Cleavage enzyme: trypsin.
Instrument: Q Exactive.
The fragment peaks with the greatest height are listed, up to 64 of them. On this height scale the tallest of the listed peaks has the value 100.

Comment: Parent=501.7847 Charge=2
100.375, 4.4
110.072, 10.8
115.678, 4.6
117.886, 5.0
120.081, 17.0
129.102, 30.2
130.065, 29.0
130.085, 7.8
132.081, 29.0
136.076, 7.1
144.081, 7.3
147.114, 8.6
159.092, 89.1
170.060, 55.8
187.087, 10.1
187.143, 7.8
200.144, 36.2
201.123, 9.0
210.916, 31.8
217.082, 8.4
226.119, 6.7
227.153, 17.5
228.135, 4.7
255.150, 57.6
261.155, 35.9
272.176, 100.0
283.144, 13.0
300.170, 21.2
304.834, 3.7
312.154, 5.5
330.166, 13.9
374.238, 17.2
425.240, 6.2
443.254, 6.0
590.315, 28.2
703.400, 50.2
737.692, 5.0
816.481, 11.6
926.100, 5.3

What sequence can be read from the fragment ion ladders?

The precursor is at m/z 501.7847, its charge is 2+, and its neutral mass is 1001.555 Da.

y ions read from the C-terminal end; the starting point is water plus a proton (19.018):
y1 147.114: +128.096 = K
y2 261.155: +114.041 = N
y3 374.238: +113.083 = L/I
y5 590.315: +216.077 = possibly C + L/I, or D + T, or E + S
y6 703.400: +113.085 = L/I
y7 816.481: +113.081 = L/I
From the last y ion up to MH+: 186.08 = W

That gives WLL{216.077}LNK; these steps do not settle the rest. L is written for L/I.

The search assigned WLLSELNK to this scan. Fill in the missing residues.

216.077: SE, 216.075 by calculation
Its calculated mass is 1001.555 Da, and the precursor gives 1001.555.

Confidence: 99%
Fragment assignments:
mz,ion
272.176,a2
159.092,imm(W)
703.400,y6
261.155,y2
129.102,y1-H2O
590.315,y5
300.170,b2
374.238,y3
330.166,internal-LSE
816.481,y7
201.123,internal-LS
147.114,y1
217.082,internal-SE
130.085,y1-NH3
312.154,internal-LSE-H2O
228.135,internal-LN